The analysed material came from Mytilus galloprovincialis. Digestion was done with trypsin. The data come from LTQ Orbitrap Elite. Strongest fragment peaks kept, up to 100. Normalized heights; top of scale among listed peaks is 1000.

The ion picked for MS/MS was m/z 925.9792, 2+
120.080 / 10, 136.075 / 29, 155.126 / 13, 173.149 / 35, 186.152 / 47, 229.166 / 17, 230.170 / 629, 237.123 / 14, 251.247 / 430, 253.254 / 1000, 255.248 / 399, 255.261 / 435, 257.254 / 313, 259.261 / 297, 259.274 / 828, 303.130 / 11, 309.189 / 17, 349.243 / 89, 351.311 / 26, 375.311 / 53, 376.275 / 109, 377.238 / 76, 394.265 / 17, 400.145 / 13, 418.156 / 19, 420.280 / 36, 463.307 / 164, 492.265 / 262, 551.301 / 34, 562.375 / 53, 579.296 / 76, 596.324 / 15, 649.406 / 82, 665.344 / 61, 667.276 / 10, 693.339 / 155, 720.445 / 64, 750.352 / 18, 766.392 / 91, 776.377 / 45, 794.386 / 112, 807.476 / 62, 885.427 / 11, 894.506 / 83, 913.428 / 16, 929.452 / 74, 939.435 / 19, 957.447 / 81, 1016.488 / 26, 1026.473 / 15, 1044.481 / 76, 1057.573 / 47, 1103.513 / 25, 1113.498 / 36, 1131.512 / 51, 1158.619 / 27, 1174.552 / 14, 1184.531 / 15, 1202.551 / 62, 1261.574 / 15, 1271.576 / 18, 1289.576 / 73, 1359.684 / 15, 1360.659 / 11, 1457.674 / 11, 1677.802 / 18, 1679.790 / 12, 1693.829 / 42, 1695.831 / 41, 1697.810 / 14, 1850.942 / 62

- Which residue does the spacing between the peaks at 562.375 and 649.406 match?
  Between the peaks lies a gap of 87.031, matching serine (S), for which the residue mass is 87.032.

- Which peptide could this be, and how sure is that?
  [+229.1629]-FDSNTYSSASVSK[+229.1629]
Match probability: 0.99
Other contenders: -

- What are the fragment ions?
  230.170 whole tag | 492.265 b2+ | 463.307 y2+ | 693.339 b4+ | 794.386 b5+ | 376.275 y1+ | 766.392 a5+ | 349.243 a1+ | 894.506 y7+ | 649.406 y4+ | 957.447 b6+ | 1044.481 b7+ | 377.238 b1+ | 579.296 b3+ | 929.452 a6+ | 1289.576 b10+ | 720.445 y5+ | 807.476 y6+ | 1202.551 b9+ | 1850.942 p+ | 665.344 a4+ | 562.375 y3+ | 1131.512 b8+ | 1057.573 y8+ | 776.377 b5-H2O+ | 1113.498 b8-H2O+ | 551.301 a3+ | 136.075 imm(Y) | 1158.619 y9+ | 1016.488 a7+ | 1103.513 a8+ | 939.435 b6-H2O+ | 418.156 internal DSNT | 1271.576 b10-H2O+ | 1184.531 b9-H2O+ | 1359.684 y11+ | 1026.473 b7-H2O+ | 1174.552 a9+ | 303.130 internal SNT | 1457.674 b12-H2O+ | 120.080 imm(F)

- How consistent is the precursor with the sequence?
  Against the calculated m/z of 925.9805, the error is -1.4 ppm.